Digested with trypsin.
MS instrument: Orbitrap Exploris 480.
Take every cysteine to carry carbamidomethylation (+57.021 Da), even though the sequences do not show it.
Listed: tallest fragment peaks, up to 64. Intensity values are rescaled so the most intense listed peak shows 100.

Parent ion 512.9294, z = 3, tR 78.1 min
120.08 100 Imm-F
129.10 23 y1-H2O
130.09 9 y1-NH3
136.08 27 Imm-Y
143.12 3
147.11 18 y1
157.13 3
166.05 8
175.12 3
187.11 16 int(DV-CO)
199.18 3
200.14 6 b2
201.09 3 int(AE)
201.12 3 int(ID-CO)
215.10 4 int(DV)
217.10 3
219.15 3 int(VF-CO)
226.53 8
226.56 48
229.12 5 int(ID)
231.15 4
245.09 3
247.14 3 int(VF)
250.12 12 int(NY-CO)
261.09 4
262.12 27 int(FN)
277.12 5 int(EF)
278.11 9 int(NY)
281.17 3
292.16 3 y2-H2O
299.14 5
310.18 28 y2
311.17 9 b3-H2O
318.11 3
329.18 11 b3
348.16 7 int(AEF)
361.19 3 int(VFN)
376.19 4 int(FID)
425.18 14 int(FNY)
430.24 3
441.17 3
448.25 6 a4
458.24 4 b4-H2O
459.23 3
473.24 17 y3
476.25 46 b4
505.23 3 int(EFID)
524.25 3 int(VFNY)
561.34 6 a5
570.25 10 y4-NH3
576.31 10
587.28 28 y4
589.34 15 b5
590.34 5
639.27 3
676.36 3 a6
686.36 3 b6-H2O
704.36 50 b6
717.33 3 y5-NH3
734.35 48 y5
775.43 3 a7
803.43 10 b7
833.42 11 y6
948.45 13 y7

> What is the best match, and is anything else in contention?
KAEFIDVFNYYK
ID confidence: firm

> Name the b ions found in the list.
b2, b3, b4, b5, b6 and b7.

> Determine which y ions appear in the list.
y1, y2, y3, y4, y5, y6 and y7.

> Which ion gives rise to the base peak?
Ion: Imm-F. m/z: 120.08. Corresponds to the immonium ion of phenylalanine.

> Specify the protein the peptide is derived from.
pullulanase (pulA, A0ABX5QSC7), residues 735 to 746.